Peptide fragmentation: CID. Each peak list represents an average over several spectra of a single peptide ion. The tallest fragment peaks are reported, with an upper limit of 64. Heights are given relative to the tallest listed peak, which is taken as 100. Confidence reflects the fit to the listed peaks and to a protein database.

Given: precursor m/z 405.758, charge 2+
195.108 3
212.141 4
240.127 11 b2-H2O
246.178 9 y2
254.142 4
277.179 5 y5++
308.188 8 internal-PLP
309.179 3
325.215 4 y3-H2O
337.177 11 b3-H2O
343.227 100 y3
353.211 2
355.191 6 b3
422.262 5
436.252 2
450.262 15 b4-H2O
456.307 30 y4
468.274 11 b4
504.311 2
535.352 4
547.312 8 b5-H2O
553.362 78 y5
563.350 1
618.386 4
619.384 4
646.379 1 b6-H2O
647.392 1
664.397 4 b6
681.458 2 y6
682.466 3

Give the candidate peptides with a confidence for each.
EKPLPVK
Conf.: 99%

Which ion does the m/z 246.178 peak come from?
The peak at m/z 246.178 is assigned to y2, which represents the last 2 residues (VK), charge 1+.

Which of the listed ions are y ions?
y2, y3, y4, y5 and y6.

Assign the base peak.
You are looking at y3 at m/z 343.227, which corresponds to the last 3 residues (PVK), charge 1+.

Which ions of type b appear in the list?
b3, b4 and b6.